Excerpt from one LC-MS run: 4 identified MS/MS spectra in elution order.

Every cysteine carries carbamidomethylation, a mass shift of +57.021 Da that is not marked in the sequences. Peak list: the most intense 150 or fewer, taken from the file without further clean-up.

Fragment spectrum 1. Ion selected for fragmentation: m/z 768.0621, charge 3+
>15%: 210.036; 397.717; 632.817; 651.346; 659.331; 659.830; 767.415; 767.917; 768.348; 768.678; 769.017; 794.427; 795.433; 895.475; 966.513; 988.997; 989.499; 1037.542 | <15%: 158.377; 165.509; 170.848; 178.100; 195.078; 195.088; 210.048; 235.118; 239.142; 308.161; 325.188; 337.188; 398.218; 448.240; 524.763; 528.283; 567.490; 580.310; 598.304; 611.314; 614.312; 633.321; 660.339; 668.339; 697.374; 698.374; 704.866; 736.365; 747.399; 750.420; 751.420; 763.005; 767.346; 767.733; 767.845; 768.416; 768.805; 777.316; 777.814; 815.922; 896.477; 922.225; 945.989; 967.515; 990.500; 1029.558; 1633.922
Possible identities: {"NPLSSTAHGVTAQAATPVGHATGR via the M+1 peak": "fairly high"}
Chemical formula: C96H157N33O33
Fragment matches:
ion	m/z
b2-NH3	195.078
internal-HG	195.088
b3-NH3	308.161
b3	325.188
y8 2+	397.717
y8 2+ isotope	398.218
y9 2+	448.240
b11-NH3 2+	524.763
y6	598.304
b13 2+	632.817
b13 2+ isotope	633.321
b14-H2O 2+	659.331
b14-H2O 2+ isotope	659.830
b14 2+	668.339
y7	697.374
y7 isotope	698.374
y16 2+	747.399
p 3+	767.733
y8	794.427
y8 isotope	795.433
y17 2+	815.922
y9	895.475
y9 isotope	896.477
y10	966.513
y10 isotope	967.515
y21 2+	988.997
y21 2+ isotope	989.499
y11	1037.542

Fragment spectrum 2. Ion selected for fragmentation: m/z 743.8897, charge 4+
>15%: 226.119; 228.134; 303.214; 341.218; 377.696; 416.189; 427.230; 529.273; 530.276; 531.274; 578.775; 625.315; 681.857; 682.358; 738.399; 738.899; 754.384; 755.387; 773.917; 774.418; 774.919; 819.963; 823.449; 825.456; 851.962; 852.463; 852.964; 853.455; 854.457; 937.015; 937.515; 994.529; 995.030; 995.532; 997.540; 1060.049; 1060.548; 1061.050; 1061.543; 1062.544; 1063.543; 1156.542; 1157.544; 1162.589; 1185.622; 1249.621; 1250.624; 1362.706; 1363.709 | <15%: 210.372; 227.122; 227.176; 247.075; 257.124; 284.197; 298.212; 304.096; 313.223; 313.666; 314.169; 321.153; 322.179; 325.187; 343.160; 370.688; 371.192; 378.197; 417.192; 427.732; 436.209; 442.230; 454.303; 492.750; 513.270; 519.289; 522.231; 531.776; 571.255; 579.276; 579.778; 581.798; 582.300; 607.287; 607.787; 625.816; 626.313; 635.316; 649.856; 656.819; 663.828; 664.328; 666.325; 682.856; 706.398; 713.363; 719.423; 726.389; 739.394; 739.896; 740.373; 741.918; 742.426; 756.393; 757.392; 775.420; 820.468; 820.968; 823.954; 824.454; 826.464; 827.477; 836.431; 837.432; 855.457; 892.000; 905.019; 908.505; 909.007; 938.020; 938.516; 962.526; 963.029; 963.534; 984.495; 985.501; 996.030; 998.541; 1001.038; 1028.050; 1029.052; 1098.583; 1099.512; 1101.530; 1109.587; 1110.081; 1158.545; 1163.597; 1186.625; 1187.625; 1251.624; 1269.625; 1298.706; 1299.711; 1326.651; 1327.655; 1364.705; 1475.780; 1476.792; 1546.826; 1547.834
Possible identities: {"GRSDIPQVMN[Deamidated]GLGVAIISTPQGLM[Oxidation]TDRK via the M+1 peak": "fairly high"}
Chemical formula: C125H215N37O42S2
Fragment matches:
ion	m/z
internal-PQ	226.119
internal-PQ isotope	227.122
internal-II	227.176
internal-QV	228.134
internal-MN[Deamidated]	247.075
internal-VAI	284.197
internal-AII	298.212
y2	303.214
internal-MN[Deamidated]G	304.096
b6 2+	313.666
b6 2+ isotope	314.169
internal-PQV	325.187
internal-LGVA	341.218
internal-N[Deamidated]GLG	343.160
b7 2+	377.696
b7 2+ isotope	378.197
b4	416.189
b4 isotope	417.192
b8 2+	427.230
b8 2+ isotope	427.732
b9 2+	492.750
y4	519.289
b5	529.273
b5 isotope	530.276
y9 2+	531.274
y9 2+ isotope	531.776
internal-PQVMN[Deamidated]	571.255
b11 2+	578.775
b11 2+ isotope	579.276
b11 2+ 2nd isotope	579.778
y10 2+	581.798
y10 2+ isotope	582.300
y11 2+	625.315
y11 2+ isotope	625.816
y11 2+ 2nd isotope	626.313
b12 2+	635.316
y12-CH4SO 2+	649.856
b13 2+	663.828
b13 2+ isotope	664.328
y5	666.325
y12 2+	681.857
y12 2+ isotope	682.358
y12 2+ 2nd isotope	682.856
y13-CH4SO 2+	706.398
b14 2+	713.363
a7	726.389
y13 2+	738.399
y13 2+ isotope	738.899
b15-NH3 2+	740.373
y14-CH4SO 2+	741.918
y14-CH4SO 2+ isotope	742.426
b7	754.384
b7 isotope	755.387
b7 2nd isotope	756.393
b7 3rd isotope	757.392
y14 2+	773.917
y14 2+ isotope	774.418
y14 2+ 2nd isotope	774.919
y14 2+ 3rd isotope	775.420
y16-CH4SO 2+	819.963
y16-CH4SO 2+ isotope	820.468
y16-CH4SO 2+ 2nd isotope	820.968
y15 2+	823.449
y15 2+ isotope	823.954
y15 2+ 2nd isotope	824.454
a8	825.456
a8 isotope	826.464
y7	836.431
y7 isotope	837.432
y16 2+	851.962
y16 2+ isotope	852.463
y16 2+ 2nd isotope	852.964
b8	853.455
b8 isotope	854.457
b8 2nd isotope	855.457
y18-CH4SO 2+	905.019
y17 2+	908.505
y17 2+ isotope	909.007
y18 2+	937.015
y18 2+ isotope	937.515
y18 2+ 2nd isotope	938.020
y18 2+ 3rd isotope	938.516
y19-CH4SO 2+	962.526
y19-CH4SO 2+ isotope	963.029
y19-CH4SO 2+ 2nd isotope	963.534
b9	984.495
b9 isotope	985.501
y19 2+	994.529
y19 2+ isotope	995.030
y19 2+ 2nd isotope	995.532
y19 2+ 3rd isotope	996.030
y9-CH4SO	997.540
y9-CH4SO isotope	998.541
y20-CH4SO 2+	1028.050
y20 2+	1060.049
y20 2+ isotope	1060.548
y20 2+ 2nd isotope	1061.050
y9	1061.543
y9 isotope	1062.544
y9 2nd isotope	1063.543
b10	1099.512
y21 2+	1109.587
y21 2+ isotope	1110.081
b11	1156.542
b11 isotope	1157.544
b11 2nd isotope	1158.545
y10	1162.589
y10 isotope	1163.597
y11-CH4SO	1185.622
y11-CH4SO isotope	1186.625
y11-CH4SO 2nd isotope	1187.625
y11	1249.621
y11 isotope	1250.624
y11 2nd isotope	1251.624
b12	1269.625
y12-CH4SO	1298.706
y12-CH4SO isotope	1299.711
b13	1326.651
b13 isotope	1327.655
y12	1362.706
y12 isotope	1363.709
y12 2nd isotope	1364.705
y13	1475.780
y13 isotope	1476.792
y14	1546.826
y14 isotope	1547.834

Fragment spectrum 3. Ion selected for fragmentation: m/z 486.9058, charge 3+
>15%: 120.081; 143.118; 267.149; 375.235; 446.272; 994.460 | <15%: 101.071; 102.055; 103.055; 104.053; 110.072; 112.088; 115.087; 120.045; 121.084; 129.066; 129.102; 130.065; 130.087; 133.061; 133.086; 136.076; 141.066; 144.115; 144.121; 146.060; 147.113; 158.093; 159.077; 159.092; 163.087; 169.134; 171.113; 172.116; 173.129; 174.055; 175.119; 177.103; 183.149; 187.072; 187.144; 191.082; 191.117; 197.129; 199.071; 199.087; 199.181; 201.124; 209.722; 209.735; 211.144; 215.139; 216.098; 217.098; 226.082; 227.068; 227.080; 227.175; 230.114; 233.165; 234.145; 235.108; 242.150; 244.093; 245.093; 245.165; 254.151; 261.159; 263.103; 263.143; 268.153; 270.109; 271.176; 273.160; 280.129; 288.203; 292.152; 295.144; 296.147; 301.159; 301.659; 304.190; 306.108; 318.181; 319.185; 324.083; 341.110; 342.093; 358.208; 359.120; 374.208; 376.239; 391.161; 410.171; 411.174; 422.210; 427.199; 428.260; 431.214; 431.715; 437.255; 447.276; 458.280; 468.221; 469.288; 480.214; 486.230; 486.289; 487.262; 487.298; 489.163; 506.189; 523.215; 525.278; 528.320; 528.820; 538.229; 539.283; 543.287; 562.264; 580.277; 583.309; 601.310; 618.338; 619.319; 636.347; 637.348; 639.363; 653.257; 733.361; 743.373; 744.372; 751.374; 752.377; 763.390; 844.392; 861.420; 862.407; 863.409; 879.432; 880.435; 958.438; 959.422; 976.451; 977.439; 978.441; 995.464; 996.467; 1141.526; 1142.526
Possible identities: {"GLFFDQDW[Trp->Kynurenin]ASLR": "fairly high"}
Chemical formula: C67H95N17O20
Fragment matches:
ion	m/z
immonium Q	101.071
immonium R-NH3	112.088
immonium F	120.081
immonium F isotope	121.084
internal-AS-H2O	141.066
a2	143.118
a2 isotope	144.121
y1-NH3	158.093
internal-AS	159.077
immonium W	159.092
b2	171.113
b2 isotope	172.116
internal-SL-CO	173.129
y1	175.119
internal-SL	201.124
internal-DQ-CO	216.098
internal-LF-CO	233.165
internal-FD-CO	235.108
internal-DQ	244.093
internal-DQ isotope	245.093
internal-LF	261.159
internal-FD	263.103
internal-FF-CO	267.149
internal-FF-CO isotope	268.153
y2-NH3	271.176
y2	288.203
internal-FF	295.144
internal-FF isotope	296.147
internal-DW[Trp->Kynurenin]	306.108
b3	318.181
b3 isotope	319.185
y3-NH3	358.208
internal-DQD	359.120
y3	375.235
y3 isotope	376.239
internal-FDQ	391.161
internal-FFD	410.171
internal-FFD isotope	411.174
y4-H2O	428.260
y7-H2O 2+	431.214
y7-H2O 2+ isotope	431.715
y4	446.272
y4 isotope	447.276
internal-FDQD	506.189
internal-FFDQ	538.229
b5-H2O	562.264
b5	580.277
y5-H2O	618.338
y5-NH3	619.319
y5	636.347
y5 isotope	637.348
y6-H2O	733.361
y6	751.374
y6 isotope	752.377
y7-H2O	861.420
y7-NH3	862.407
y7-NH3 isotope	863.409
y7	879.432
y7 isotope	880.435
y8-H2O	976.451
y8-NH3	977.439
y8-NH3 isotope	978.441
y8	994.460
y8 isotope	995.464
y8 2nd isotope	996.467
y9	1141.526
y9 isotope	1142.526

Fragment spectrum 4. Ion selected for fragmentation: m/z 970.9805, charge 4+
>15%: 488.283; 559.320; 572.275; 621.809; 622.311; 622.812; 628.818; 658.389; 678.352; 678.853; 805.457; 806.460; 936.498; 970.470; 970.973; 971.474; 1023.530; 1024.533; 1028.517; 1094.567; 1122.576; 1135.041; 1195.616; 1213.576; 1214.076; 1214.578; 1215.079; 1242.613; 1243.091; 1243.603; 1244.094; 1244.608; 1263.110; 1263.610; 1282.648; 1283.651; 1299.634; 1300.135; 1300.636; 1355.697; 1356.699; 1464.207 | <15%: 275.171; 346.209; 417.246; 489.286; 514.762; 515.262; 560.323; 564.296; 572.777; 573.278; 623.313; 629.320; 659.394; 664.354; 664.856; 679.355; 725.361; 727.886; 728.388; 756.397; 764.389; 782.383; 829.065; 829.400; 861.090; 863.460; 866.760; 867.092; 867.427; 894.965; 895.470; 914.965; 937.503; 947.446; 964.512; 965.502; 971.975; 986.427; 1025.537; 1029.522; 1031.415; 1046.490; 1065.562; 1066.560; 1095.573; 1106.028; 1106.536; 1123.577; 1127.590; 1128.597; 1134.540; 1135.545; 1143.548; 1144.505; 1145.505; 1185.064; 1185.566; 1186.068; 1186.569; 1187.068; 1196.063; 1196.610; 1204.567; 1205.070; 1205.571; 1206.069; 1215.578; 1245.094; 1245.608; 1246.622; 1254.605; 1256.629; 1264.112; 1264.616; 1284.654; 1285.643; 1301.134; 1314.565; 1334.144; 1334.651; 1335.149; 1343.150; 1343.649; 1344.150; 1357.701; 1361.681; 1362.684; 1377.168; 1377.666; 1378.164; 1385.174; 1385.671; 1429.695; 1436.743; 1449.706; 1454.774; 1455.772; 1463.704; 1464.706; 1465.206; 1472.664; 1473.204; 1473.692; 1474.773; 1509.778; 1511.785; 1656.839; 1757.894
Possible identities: {"VPVADRENFVDIVGTGGDGSHTFNISTASMFVAAAAGAK via the M+1 peak": "high"}
Chemical formula: C169H263N47O56S
Fragment matches:
ion	m/z
y3	275.171
y4	346.209
y5	417.246
y6	488.283
y6 isotope	489.286
b9 2+	514.762
b9 2+ isotope	515.262
y7	559.320
y7 isotope	560.323
b10 2+	564.296
b11 2+	621.809
b11 2+ isotope	622.311
b11 2+ 2nd isotope	622.812
b11 2+ 3rd isotope	623.313
y8	658.389
y8 isotope	659.394
b12 2+	678.352
b12 2+ isotope	678.853
b12 2+ 2nd isotope	679.355
b13 2+	727.886
b13 2+ isotope	728.388
b14 2+	756.397
y9	805.457
y9 isotope	806.460
b24 3+	829.065
b24 3+ isotope	829.400
b25 3+	866.760
b25 3+ isotope	867.092
b25 3+ 2nd isotope	867.427
y10	936.498
y10 isotope	937.503
y11	1023.530
y11 isotope	1024.533
y11 2nd isotope	1025.537
b9	1028.517
b9 isotope	1029.522
y12	1094.567
y12 isotope	1095.573
y23 2+	1106.028
y23 2+ isotope	1106.536
b10	1127.590
b10 isotope	1128.597
y24 2+	1134.540
y24 2+ isotope	1135.041
y24 2+ 2nd isotope	1135.545
y25 2+	1185.064
y25 2+ isotope	1185.566
y25 2+ 2nd isotope	1186.068
y25 2+ 3rd isotope	1186.569
y13	1195.616
y13 isotope	1196.610
y26-H2O 2+	1204.567
y26-H2O 2+ isotope	1205.070
y26-H2O 2+ 2nd isotope	1205.571
y26-H2O 2+ 3rd isotope	1206.069
y26 2+	1213.576
y26 2+ isotope	1214.076
y26 2+ 2nd isotope	1214.578
y26 2+ 3rd isotope	1215.079
b11	1242.613
b24 2+	1243.091
b24 2+ isotope	1243.603
y27-NH3 2+	1254.605
y27 2+	1263.110
y27 2+ isotope	1263.610
y27 2+ 2nd isotope	1264.112
y27 2+ 3rd isotope	1264.616
y14	1282.648
y14 isotope	1283.651
y14 2nd isotope	1284.654
b25 2+	1299.634
b25 2+ isotope	1300.135
b25 2+ 2nd isotope	1300.636
b25 2+ 3rd isotope	1301.134
b26-H2O 2+	1334.144
b26-H2O 2+ isotope	1334.651
b26-H2O 2+ 2nd isotope	1335.149
b26 2+	1343.150
b26 2+ isotope	1343.649
b26 2+ 2nd isotope	1344.150
b12	1355.697
b12 isotope	1356.699
b12 2nd isotope	1357.701
y29 2+	1377.168
y29 2+ isotope	1377.666
y29 2+ 2nd isotope	1378.164
b13-H2O	1436.743
b13	1454.774
b13 isotope	1455.772
b29-H2O 2+	1463.704
b29-H2O 2+ isotope	1464.207
b29-H2O 2+ 2nd isotope	1464.706
b29-H2O 2+ 3rd isotope	1465.206
y16	1509.778
b14	1511.785
y17	1656.839
y18	1757.894

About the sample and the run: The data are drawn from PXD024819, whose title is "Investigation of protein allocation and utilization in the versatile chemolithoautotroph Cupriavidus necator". Taxonomy: Cupriavidus necator H16. Bead-beating lysis in urea/TEAB, DTT reduction, chloroacetamide alkylation, Lys-C and trypsin digestion, SPE cleanup; nanoLC C18 (50 cm) 90 min gradient on Q Exactive HF, data-dependent top-8 acquisition, label-free. Sample conditions: strain: H16 (DSM 428); genome: GCA_000009285.2; material: whole cells; setting: chemostat steady state; medium: minimal medium, ammonium limitation (fructose carbon source); dilution rate: 0.25 per hour. Proteolysis: trypsin. These are HCD spectra acquired on Q Exactive HF.